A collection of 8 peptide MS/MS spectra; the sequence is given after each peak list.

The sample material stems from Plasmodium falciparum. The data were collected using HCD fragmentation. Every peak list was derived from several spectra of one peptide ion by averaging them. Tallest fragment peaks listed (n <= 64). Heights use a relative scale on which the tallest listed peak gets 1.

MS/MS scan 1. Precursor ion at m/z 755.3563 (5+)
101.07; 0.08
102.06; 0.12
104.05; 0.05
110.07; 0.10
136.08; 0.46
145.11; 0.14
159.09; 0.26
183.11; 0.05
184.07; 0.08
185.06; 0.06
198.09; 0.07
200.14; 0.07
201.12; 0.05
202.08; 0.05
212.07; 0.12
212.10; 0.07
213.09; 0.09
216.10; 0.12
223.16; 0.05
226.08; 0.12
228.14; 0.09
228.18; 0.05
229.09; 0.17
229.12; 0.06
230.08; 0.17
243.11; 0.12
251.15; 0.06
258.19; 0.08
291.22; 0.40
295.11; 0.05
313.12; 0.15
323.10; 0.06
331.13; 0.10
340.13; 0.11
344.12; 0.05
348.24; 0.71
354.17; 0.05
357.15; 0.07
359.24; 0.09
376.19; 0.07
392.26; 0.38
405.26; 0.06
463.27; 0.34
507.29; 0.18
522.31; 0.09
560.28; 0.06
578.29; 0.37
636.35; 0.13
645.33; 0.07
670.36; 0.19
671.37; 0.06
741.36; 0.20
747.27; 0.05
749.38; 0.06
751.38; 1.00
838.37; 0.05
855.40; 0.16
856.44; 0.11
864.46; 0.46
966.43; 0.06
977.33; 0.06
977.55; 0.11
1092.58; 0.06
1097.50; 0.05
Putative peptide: [iTRAQ4plex]-ITYNDLIDNTITNNNDNNINNQNQNYDDGK[iTRAQ4plex]
How sure: 0.99
Share of listed intensity explained: 70%
Interpreted peaks:
101.07; 0.08 <Q immonium>
102.06; 0.12 <?>
104.05; 0.05 <?>
110.07; 0.10 <?>
136.08; 0.46 <Y immonium>
145.11; 0.14 <intact tag>
159.09; 0.26 <?>
183.11; 0.05 <?>
184.07; 0.08 <?>
185.06; 0.06 <?>
198.09; 0.07 <internal-NT-H2O>
200.14; 0.07 <internal-NI-CO>
201.12; 0.05 <internal-DL-CO>
202.08; 0.05 <internal-ND-CO>
212.07; 0.12 <?>
212.10; 0.07 <?>
213.09; 0.09 <?>
216.10; 0.12 <internal-NT>
223.16; 0.05 <?>
226.08; 0.12 <?>
228.14; 0.09 <internal-NI>
228.18; 0.05 <?>
229.09; 0.17 <internal-NN>
229.12; 0.06 <internal-DL>
230.08; 0.17 <internal-ND>
243.11; 0.12 <internal-NQ>
251.15; 0.06 <?>
258.19; 0.08 <b1>
291.22; 0.40 <y1>
295.11; 0.05 <?>
313.12; 0.15 <internal-DNT-H2O>
323.10; 0.06 <?>
331.13; 0.10 <internal-DNT>
340.13; 0.11 <?>
344.12; 0.05 <internal-NND>
348.24; 0.71 <y2>
354.17; 0.05 <?>
357.15; 0.07 <internal-NNQ>
359.24; 0.09 <b2>
376.19; 0.07 <?>
392.26; 0.38 <?>
405.26; 0.06 <?>
463.27; 0.34 <y3>
507.29; 0.18 <?>
522.31; 0.09 <b3>
560.28; 0.06 <y4-H2O>
578.29; 0.37 <y4>
636.35; 0.13 <b4>
645.33; 0.07 <?>
670.36; 0.19 <?>
671.37; 0.06 <?>
741.36; 0.20 <y5>
747.27; 0.05 <?>
749.38; 0.06 <?>
751.38; 1.00 <b5>
838.37; 0.05 <y6-NH3>
855.40; 0.16 <y6>
856.44; 0.11 <?>
864.46; 0.46 <b6>
966.43; 0.06 <y7-NH3>
977.33; 0.06 <?>
977.55; 0.11 <b7>
1092.58; 0.06 <b8>
1097.50; 0.05 <y8>

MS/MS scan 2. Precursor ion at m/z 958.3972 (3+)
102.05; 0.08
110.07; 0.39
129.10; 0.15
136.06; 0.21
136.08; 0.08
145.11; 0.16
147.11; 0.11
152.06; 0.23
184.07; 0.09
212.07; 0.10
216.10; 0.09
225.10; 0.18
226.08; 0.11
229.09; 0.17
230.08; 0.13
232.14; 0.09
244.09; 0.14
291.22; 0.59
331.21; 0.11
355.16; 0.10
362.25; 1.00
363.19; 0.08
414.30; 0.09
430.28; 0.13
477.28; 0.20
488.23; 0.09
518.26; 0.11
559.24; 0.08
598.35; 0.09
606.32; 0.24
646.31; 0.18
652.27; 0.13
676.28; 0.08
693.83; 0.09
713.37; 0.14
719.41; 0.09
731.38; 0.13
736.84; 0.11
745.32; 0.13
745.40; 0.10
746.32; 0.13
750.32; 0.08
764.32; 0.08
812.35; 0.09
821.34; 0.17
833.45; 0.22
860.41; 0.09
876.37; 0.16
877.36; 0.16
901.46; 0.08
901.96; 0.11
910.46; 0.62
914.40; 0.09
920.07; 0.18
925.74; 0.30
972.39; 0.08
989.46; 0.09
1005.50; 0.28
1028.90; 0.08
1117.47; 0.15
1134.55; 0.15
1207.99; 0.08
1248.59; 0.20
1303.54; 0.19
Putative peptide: [iTRAQ4plex]-IRS[Phospho]DDEC[Carbamidomethyl]DADSHNEGDNIEDAK[iTRAQ4plex]
How sure: 0.99
Share of listed intensity explained: 56%
Interpreted peaks:
102.05; 0.08 <E immonium>
110.07; 0.39 <H immonium>
129.10; 0.15 <?>
136.06; 0.21 <?>
136.08; 0.08 <?>
145.11; 0.16 <intact tag>
147.11; 0.11 <?>
152.06; 0.23 <?>
184.07; 0.09 <?>
212.07; 0.10 <?>
216.10; 0.09 <internal-NE-CO>
225.10; 0.18 <internal-SH>
226.08; 0.11 <internal-NE-H2O>
229.09; 0.17 <?>
230.08; 0.13 <internal-DN>
232.14; 0.09 <?>
244.09; 0.14 <internal-NE>
291.22; 0.59 <y1>
331.21; 0.11 <?>
355.16; 0.10 <?>
362.25; 1.00 <y2>
363.19; 0.08 <?>
414.30; 0.09 <b2>
430.28; 0.13 <?>
477.28; 0.20 <y3>
488.23; 0.09 <?>
518.26; 0.11 <?>
559.24; 0.08 <b8-H3PO4 2+>
598.35; 0.09 <b4-H3PO4>
606.32; 0.24 <y4>
646.31; 0.18 <?>
652.27; 0.13 <b10-H3PO4 2+>
676.28; 0.08 <?>
693.83; 0.09 <?>
713.37; 0.14 <b5-H3PO4>
719.41; 0.09 <y5>
731.38; 0.13 <?>
736.84; 0.11 <y12 2+>
745.32; 0.13 <?>
745.40; 0.10 <?>
746.32; 0.13 <?>
750.32; 0.08 <?>
764.32; 0.08 <b12-H3PO4 2+>
812.35; 0.09 <?>
821.34; 0.17 <b13-H3PO4 2+>
833.45; 0.22 <y6>
860.41; 0.09 <?>
876.37; 0.16 <?>
877.36; 0.16 <?>
901.46; 0.08 <?>
901.96; 0.11 <?>
910.46; 0.62 <?>
914.40; 0.09 <?>
920.07; 0.18 <?>
925.74; 0.30 <precursor-H3PO4 3+>
972.39; 0.08 <?>
989.46; 0.09 <?>
1005.50; 0.28 <y8>
1028.90; 0.08 <b17-H3PO4 2+>
1117.47; 0.15 <b8-H3PO4>
1134.55; 0.15 <y9>
1207.99; 0.08 <?>
1248.59; 0.20 <y10>
1303.54; 0.19 <b10-H3PO4>

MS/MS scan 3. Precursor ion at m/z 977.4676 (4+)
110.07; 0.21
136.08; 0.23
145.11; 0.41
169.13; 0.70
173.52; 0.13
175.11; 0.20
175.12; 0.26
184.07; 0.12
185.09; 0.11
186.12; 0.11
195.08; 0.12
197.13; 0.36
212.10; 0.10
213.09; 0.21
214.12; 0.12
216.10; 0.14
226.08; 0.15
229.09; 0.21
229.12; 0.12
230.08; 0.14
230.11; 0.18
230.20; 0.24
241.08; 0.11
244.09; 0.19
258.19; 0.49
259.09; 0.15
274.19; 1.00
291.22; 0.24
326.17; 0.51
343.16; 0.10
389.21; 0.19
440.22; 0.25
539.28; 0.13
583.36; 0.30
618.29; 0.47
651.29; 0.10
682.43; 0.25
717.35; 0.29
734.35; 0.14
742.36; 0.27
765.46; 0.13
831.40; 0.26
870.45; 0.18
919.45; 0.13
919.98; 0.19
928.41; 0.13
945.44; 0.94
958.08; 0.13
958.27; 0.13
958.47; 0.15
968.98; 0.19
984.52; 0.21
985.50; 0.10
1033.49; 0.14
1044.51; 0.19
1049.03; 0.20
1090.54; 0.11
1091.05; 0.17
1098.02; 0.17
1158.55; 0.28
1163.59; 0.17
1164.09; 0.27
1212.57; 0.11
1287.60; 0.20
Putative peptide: [iTRAQ4plex]-IPDLVT[Phospho]DENEK[iTRAQ4plex]TNVEETQPVENVNNVNDDVR
How sure: 0.85
Competing matches: [iTRAQ4plex]-IPDLVTDENEK[iTRAQ4plex]T[Phospho]NVEETQPVENVNNVNDDVR 0.15
These differ only in where the modification sits.
Share of listed intensity explained: 84%
Interpreted peaks, assuming the first:
110.07; 0.21 <?>
136.08; 0.23 <?>
145.11; 0.41 <intact tag>
169.13; 0.70 <internal-PV-CO>
173.52; 0.13 <?>
175.11; 0.20 <?>
175.12; 0.26 <y1>
184.07; 0.12 <?>
185.09; 0.11 <internal-PD-CO>
186.12; 0.11 <internal-NV-CO>
195.08; 0.12 <?>
197.13; 0.36 <internal-PV>
212.10; 0.10 <internal-TQ-H2O>
213.09; 0.21 <internal-PD>
214.12; 0.12 <internal-NV>
216.10; 0.14 <internal-TN>
226.08; 0.15 <internal-EN-H2O>
229.09; 0.21 <internal-NN>
229.12; 0.12 <internal-DL>
230.08; 0.14 <internal-ND>
230.11; 0.18 <internal-TQ>
230.20; 0.24 <a1>
241.08; 0.11 <internal-EE-H2O>
244.09; 0.19 <internal-EN>
258.19; 0.49 <b1>
259.09; 0.15 <internal-EE>
274.19; 1.00 <y2>
291.22; 0.24 <?>
326.17; 0.51 <internal-PDL>
343.16; 0.10 <internal-NVE>
389.21; 0.19 <y3>
440.22; 0.25 <internal-PVEN>
539.28; 0.13 <internal-PVENV>
583.36; 0.30 <b4>
618.29; 0.47 <y5>
651.29; 0.10 <?>
682.43; 0.25 <b5>
717.35; 0.29 <y6>
734.35; 0.14 <?>
742.36; 0.27 <y13 2+>
765.46; 0.13 <b6-H3PO4>
831.40; 0.26 <y7>
870.45; 0.18 <b13-H3PO4 2+>
919.45; 0.13 <b13 2+>
919.98; 0.19 <b14-H3PO4 2+>
928.41; 0.13 <y8-NH3>
945.44; 0.94 <y8>
958.08; 0.13 <?>
958.27; 0.13 <?>
958.47; 0.15 <?>
968.98; 0.19 <b14 2+>
984.52; 0.21 <b15-H3PO4 2+>
985.50; 0.10 <?>
1033.49; 0.14 <b15 2+>
1044.51; 0.19 <y9>
1049.03; 0.20 <b16-H3PO4 2+>
1090.54; 0.11 <?>
1091.05; 0.17 <?>
1098.02; 0.17 <b16 2+>
1158.55; 0.28 <y10>
1163.59; 0.17 <b18-H3PO4 2+>
1164.09; 0.27 <b18-H3PO4 2+ M+1>
1212.57; 0.11 <b18 2+>
1287.60; 0.20 <y11>

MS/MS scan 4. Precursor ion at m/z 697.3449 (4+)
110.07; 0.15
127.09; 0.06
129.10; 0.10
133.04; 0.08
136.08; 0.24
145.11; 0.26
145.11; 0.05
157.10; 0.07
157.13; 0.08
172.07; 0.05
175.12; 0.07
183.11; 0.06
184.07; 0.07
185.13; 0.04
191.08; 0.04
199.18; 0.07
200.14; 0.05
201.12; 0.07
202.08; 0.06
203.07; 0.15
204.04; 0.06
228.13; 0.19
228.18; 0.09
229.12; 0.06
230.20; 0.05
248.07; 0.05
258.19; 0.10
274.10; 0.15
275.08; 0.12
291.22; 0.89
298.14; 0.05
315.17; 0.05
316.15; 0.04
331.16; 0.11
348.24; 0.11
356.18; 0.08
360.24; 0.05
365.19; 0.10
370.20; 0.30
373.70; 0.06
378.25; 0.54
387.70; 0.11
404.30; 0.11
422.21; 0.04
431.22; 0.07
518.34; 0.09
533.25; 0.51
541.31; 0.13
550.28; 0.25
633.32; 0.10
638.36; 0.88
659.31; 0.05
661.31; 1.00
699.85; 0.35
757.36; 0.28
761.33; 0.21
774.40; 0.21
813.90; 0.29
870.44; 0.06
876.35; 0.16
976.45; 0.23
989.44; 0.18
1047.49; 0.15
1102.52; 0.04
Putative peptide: [iTRAQ4plex]-IC[Carbamidomethyl]DQISDAILDSC[Carbamidomethyl]LREDPYSK[iTRAQ4plex]
How sure: 0.99
Share of listed intensity explained: 68%
Interpreted peaks:
110.07; 0.15 <?>
127.09; 0.06 <?>
129.10; 0.10 <?>
133.04; 0.08 <C(cam) immonium>
136.08; 0.24 <Y immonium>
145.11; 0.26 <intact tag>
145.11; 0.05 <?>
157.10; 0.07 <?>
157.13; 0.08 <internal-AI-CO>
172.07; 0.05 <?>
175.12; 0.07 <?>
183.11; 0.06 <internal-IS-H2O>
184.07; 0.07 <?>
185.13; 0.04 <internal-AI>
191.08; 0.04 <?>
199.18; 0.07 <?>
200.14; 0.05 <?>
201.12; 0.07 <internal-IS>
202.08; 0.06 <?>
203.07; 0.15 <internal-SD>
204.04; 0.06 <?>
228.13; 0.19 <?>
228.18; 0.09 <?>
229.12; 0.06 <internal-LD>
230.20; 0.05 <a1>
248.07; 0.05 <internal-SC[Carbamidomethyl]>
258.19; 0.10 <b1>
274.10; 0.15 <internal-SDA>
275.08; 0.12 <?>
291.22; 0.89 <y1>
298.14; 0.05 <internal-ISD-H2O>
315.17; 0.05 <?>
316.15; 0.04 <internal-ISD>
331.16; 0.11 <?>
348.24; 0.11 <?>
356.18; 0.08 <?>
360.24; 0.05 <y2-H2O>
365.19; 0.10 <?>
370.20; 0.30 <?>
373.70; 0.06 <?>
378.25; 0.54 <y2>
387.70; 0.11 <?>
404.30; 0.11 <?>
422.21; 0.04 <?>
431.22; 0.07 <?>
518.34; 0.09 <?>
533.25; 0.51 <b3>
541.31; 0.13 <y3>
550.28; 0.25 <?>
633.32; 0.10 <a4>
638.36; 0.88 <y4>
659.31; 0.05 <?>
661.31; 1.00 <b4>
699.85; 0.35 <y10 2+>
757.36; 0.28 <y11 2+>
761.33; 0.21 <?>
774.40; 0.21 <b5>
813.90; 0.29 <y12 2+>
870.44; 0.06 <y13 2+>
876.35; 0.16 <?>
976.45; 0.23 <b7>
989.44; 0.18 <?>
1047.49; 0.15 <b8>
1102.52; 0.04 <?>

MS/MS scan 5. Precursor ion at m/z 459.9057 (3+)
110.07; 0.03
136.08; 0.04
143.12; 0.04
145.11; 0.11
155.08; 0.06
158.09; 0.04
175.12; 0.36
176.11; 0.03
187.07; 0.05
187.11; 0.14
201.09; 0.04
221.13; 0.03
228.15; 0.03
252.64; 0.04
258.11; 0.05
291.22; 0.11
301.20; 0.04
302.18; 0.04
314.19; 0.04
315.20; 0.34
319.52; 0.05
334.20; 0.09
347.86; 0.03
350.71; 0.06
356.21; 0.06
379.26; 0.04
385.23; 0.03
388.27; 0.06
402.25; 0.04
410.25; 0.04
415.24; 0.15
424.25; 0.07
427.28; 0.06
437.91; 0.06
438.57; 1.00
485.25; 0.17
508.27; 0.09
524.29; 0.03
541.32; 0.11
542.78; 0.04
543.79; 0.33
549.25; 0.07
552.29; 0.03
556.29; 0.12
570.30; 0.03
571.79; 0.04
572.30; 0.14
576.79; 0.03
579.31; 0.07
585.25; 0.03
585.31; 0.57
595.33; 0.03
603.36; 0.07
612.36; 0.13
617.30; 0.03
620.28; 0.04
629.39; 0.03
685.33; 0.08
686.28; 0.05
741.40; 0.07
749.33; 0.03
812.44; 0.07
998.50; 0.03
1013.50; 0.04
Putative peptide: [iTRAQ4plex]-M[Oxidation]AGEAEANLRR
How sure: 0.99
Share of listed intensity explained: 58%
Interpreted peaks:
110.07; 0.03 <?>
136.08; 0.04 <?>
143.12; 0.04 <?>
145.11; 0.11 <intact tag>
155.08; 0.06 <?>
158.09; 0.04 <y1-NH3>
175.12; 0.36 <y1>
176.11; 0.03 <?>
187.07; 0.05 <?>
187.11; 0.14 <?>
201.09; 0.04 <?>
221.13; 0.03 <?>
228.15; 0.03 <?>
252.64; 0.04 <?>
258.11; 0.05 <internal-AGE>
291.22; 0.11 <?>
301.20; 0.04 <?>
302.18; 0.04 <?>
314.19; 0.04 <y2-NH3>
315.20; 0.34 <y5 2+>
319.52; 0.05 <?>
334.20; 0.09 <?>
347.86; 0.03 <?>
350.71; 0.06 <?>
356.21; 0.06 <b3-CH4SO>
379.26; 0.04 <?>
385.23; 0.03 <?>
388.27; 0.06 <?>
402.25; 0.04 <?>
410.25; 0.04 <?>
415.24; 0.15 <y7 2+>
424.25; 0.07 <?>
427.28; 0.06 <y3-NH3>
437.91; 0.06 <?>
438.57; 1.00 <precursor-CH4SO 3+>
485.25; 0.17 <b4-CH4SO>
508.27; 0.09 <y9 2+>
524.29; 0.03 <?>
541.32; 0.11 <y4-NH3>
542.78; 0.04 <?>
543.79; 0.33 <y10 2+>
549.25; 0.07 <b4>
552.29; 0.03 <?>
556.29; 0.12 <b5-CH4SO>
570.30; 0.03 <?>
571.79; 0.04 <?>
572.30; 0.14 <?>
576.79; 0.03 <?>
579.31; 0.07 <?>
585.25; 0.03 <?>
585.31; 0.57 <?>
595.33; 0.03 <?>
603.36; 0.07 <?>
612.36; 0.13 <y5-NH3>
617.30; 0.03 <?>
620.28; 0.04 <b5>
629.39; 0.03 <y5>
685.33; 0.08 <b6-CH4SO>
686.28; 0.05 <?>
741.40; 0.07 <y6-NH3>
749.33; 0.03 <b6>
812.44; 0.07 <y7-NH3>
998.50; 0.03 <y9-NH3>
1013.50; 0.04 <?>

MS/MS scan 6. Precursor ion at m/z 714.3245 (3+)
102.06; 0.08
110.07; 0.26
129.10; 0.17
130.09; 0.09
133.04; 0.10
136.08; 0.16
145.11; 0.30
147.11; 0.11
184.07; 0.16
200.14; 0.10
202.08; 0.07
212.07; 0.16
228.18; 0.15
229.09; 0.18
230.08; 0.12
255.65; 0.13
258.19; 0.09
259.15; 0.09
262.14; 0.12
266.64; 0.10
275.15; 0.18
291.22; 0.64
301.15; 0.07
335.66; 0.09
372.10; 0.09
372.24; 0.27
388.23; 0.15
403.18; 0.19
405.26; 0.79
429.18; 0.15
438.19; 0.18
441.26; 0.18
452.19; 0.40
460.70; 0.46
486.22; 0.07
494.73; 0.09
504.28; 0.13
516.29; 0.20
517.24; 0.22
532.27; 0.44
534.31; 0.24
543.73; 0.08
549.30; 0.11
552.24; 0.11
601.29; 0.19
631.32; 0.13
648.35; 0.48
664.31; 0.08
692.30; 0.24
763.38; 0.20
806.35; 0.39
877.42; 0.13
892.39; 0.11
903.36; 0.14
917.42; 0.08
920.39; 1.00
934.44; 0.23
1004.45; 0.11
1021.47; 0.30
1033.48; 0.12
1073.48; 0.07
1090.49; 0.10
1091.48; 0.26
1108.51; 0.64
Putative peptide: [iTRAQ4plex]-LNC[Carbamidomethyl]C[Carbamidomethyl]NNISSGNDNENK[iTRAQ4plex]
How sure: 0.99
Share of listed intensity explained: 64%
Interpreted peaks:
102.06; 0.08 <E immonium>
110.07; 0.26 <?>
129.10; 0.17 <?>
130.09; 0.09 <?>
133.04; 0.10 <C(cam) immonium>
136.08; 0.16 <?>
145.11; 0.30 <intact tag>
147.11; 0.11 <?>
184.07; 0.16 <?>
200.14; 0.10 <?>
202.08; 0.07 <internal-ND-CO>
212.07; 0.16 <?>
228.18; 0.15 <?>
229.09; 0.18 <internal-NN>
230.08; 0.12 <internal-ND>
255.65; 0.13 <?>
258.19; 0.09 <b1>
259.15; 0.09 <?>
262.14; 0.12 <?>
266.64; 0.10 <?>
275.15; 0.18 <?>
291.22; 0.64 <y1>
301.15; 0.07 <?>
335.66; 0.09 <?>
372.10; 0.09 <?>
372.24; 0.27 <b2>
388.23; 0.15 <y2-NH3>
403.18; 0.19 <?>
405.26; 0.79 <y2>
429.18; 0.15 <?>
438.19; 0.18 <?>
441.26; 0.18 <?>
452.19; 0.40 <?>
460.70; 0.46 <?>
486.22; 0.07 <?>
494.73; 0.09 <?>
504.28; 0.13 <a3>
516.29; 0.20 <y3-H2O>
517.24; 0.22 <?>
532.27; 0.44 <b3>
534.31; 0.24 <y3>
543.73; 0.08 <?>
549.30; 0.11 <?>
552.24; 0.11 <?>
601.29; 0.19 <?>
631.32; 0.13 <y4-NH3>
648.35; 0.48 <y4>
664.31; 0.08 <a4>
692.30; 0.24 <b4>
763.38; 0.20 <y5>
806.35; 0.39 <b5>
877.42; 0.13 <y6>
892.39; 0.11 <a6>
903.36; 0.14 <b6-NH3>
917.42; 0.08 <y7-NH3>
920.39; 1.00 <b6>
934.44; 0.23 <y7>
1004.45; 0.11 <y8-NH3>
1021.47; 0.30 <y8>
1033.48; 0.12 <b7>
1073.48; 0.07 <?>
1090.49; 0.10 <y9-H2O>
1091.48; 0.26 <y9-NH3>
1108.51; 0.64 <y9>

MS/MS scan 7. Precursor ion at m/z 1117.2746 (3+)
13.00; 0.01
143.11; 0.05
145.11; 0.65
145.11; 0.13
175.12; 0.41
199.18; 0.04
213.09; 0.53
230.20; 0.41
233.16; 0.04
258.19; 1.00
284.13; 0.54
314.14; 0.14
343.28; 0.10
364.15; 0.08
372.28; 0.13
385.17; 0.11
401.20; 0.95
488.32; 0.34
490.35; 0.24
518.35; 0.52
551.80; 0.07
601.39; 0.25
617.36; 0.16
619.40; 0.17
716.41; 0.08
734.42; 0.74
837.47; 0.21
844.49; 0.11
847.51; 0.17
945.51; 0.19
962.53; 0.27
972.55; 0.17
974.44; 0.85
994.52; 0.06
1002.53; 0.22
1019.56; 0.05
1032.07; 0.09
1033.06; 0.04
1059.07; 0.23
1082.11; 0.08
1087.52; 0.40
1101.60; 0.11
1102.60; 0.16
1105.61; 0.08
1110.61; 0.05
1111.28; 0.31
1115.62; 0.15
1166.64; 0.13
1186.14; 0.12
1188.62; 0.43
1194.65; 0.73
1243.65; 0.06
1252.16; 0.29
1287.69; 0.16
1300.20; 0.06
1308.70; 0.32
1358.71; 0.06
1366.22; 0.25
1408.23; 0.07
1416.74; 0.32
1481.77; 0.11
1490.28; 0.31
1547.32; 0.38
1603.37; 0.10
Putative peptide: [iTRAQ4plex]-IIFTDLDGTLLNSENK[iTRAQ4plex]VSEQNLESLIR
How sure: 0.99
Share of listed intensity explained: 69%
Interpreted peaks:
13.00; 0.01 <?>
143.11; 0.05 <?>
145.11; 0.65 <intact tag>
145.11; 0.13 <?>
175.12; 0.41 <y1>
199.18; 0.04 <?>
213.09; 0.53 <?>
230.20; 0.41 <a1>
233.16; 0.04 <?>
258.19; 1.00 <b1>
284.13; 0.54 <?>
314.14; 0.14 <?>
343.28; 0.10 <a2>
364.15; 0.08 <internal-FTD>
372.28; 0.13 <?>
385.17; 0.11 <?>
401.20; 0.95 <?>
488.32; 0.34 <y4>
490.35; 0.24 <a3>
518.35; 0.52 <b3>
551.80; 0.07 <?>
601.39; 0.25 <b4-H2O>
617.36; 0.16 <y5>
619.40; 0.17 <b4>
716.41; 0.08 <b5-H2O>
734.42; 0.74 <b5>
837.47; 0.21 <y13 2+>
844.49; 0.11 <y7>
847.51; 0.17 <b6>
945.51; 0.19 <y15 2+>
962.53; 0.27 <b7>
972.55; 0.17 <y8>
974.44; 0.85 <?>
994.52; 0.06 <?>
1002.53; 0.22 <y16 2+>
1019.56; 0.05 <b8>
1032.07; 0.09 <b16 2+>
1033.06; 0.04 <?>
1059.07; 0.23 <y17 2+>
1082.11; 0.08 <?>
1087.52; 0.40 <?>
1101.60; 0.11 <y9>
1102.60; 0.16 <b9-H2O>
1105.61; 0.08 <?>
1110.61; 0.05 <?>
1111.28; 0.31 <precursor-H2O 3+>
1115.62; 0.15 <y18 2+>
1166.64; 0.13 <?>
1186.14; 0.12 <y20-NH3 2+>
1188.62; 0.43 <y10>
1194.65; 0.73 <y20 2+>
1243.65; 0.06 <y21-NH3 2+>
1252.16; 0.29 <y21 2+>
1287.69; 0.16 <y11>
1300.20; 0.06 <y22-NH3 2+>
1308.70; 0.32 <y22 2+>
1358.71; 0.06 <b22-NH3 2+>
1366.22; 0.25 <y23 2+>
1408.23; 0.07 <y24-NH3 2+>
1416.74; 0.32 <y24 2+>
1481.77; 0.11 <y25-NH3 2+>
1490.28; 0.31 <y25 2+>
1547.32; 0.38 <?>
1603.37; 0.10 <?>

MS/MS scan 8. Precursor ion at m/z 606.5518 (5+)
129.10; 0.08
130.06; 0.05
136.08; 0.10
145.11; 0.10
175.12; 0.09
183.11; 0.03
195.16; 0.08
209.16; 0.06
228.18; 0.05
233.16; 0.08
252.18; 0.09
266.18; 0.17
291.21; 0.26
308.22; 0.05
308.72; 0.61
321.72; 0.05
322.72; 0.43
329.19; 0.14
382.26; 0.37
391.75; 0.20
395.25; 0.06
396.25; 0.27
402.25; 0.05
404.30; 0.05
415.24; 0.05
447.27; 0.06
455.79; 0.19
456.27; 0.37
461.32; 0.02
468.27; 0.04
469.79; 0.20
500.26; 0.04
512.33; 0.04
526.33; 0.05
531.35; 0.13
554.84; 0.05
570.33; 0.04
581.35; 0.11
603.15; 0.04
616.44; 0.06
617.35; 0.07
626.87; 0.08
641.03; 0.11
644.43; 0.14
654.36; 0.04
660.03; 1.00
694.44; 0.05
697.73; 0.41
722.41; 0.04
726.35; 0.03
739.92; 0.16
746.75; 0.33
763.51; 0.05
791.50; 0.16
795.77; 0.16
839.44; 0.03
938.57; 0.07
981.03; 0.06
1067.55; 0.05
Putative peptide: [iTRAQ4plex]-K[iTRAQ4plex]NLFFIGATNRPELLDEALLRPGR
How sure: 0.99
Share of listed intensity explained: 68%
Interpreted peaks:
129.10; 0.08 <?>
130.06; 0.05 <?>
136.08; 0.10 <?>
145.11; 0.10 <intact tag>
175.12; 0.09 <y1>
183.11; 0.03 <?>
195.16; 0.08 <?>
209.16; 0.06 <b1 2+>
228.18; 0.05 <?>
233.16; 0.08 <?>
252.18; 0.09 <?>
266.18; 0.17 <b2 2+>
291.21; 0.26 <?>
308.22; 0.05 <?>
308.72; 0.61 <?>
321.72; 0.05 <?>
322.72; 0.43 <b3 2+>
329.19; 0.14 <y3>
382.26; 0.37 <?>
391.75; 0.20 <y7 2+>
395.25; 0.06 <?>
396.25; 0.27 <b4 2+>
402.25; 0.05 <?>
404.30; 0.05 <?>
415.24; 0.05 <?>
447.27; 0.06 <y8-H2O 2+>
455.79; 0.19 <?>
456.27; 0.37 <y8 2+>
461.32; 0.02 <?>
468.27; 0.04 <y4-NH3>
469.79; 0.20 <b5 2+>
500.26; 0.04 <?>
512.33; 0.04 <?>
526.33; 0.05 <b6 2+>
531.35; 0.13 <b2>
554.84; 0.05 <b7 2+>
570.33; 0.04 <y10 2+>
581.35; 0.11 <y5-NH3>
603.15; 0.04 <precursor-NH3 5+>
616.44; 0.06 <a3>
617.35; 0.07 <y16 3+>
626.87; 0.08 <y11 2+>
641.03; 0.11 <y17 3+>
644.43; 0.14 <b3>
654.36; 0.04 <?>
660.03; 1.00 <y18 3+>
694.44; 0.05 <y6-NH3>
697.73; 0.41 <y19 3+>
722.41; 0.04 <?>
726.35; 0.03 <?>
739.92; 0.16 <y13 2+>
746.75; 0.33 <y20 3+>
763.51; 0.05 <a4>
791.50; 0.16 <b4>
795.77; 0.16 <y21 3+>
839.44; 0.03 <?>
938.57; 0.07 <b5>
981.03; 0.06 <y18-NH3 2+>
1067.55; 0.05 <?>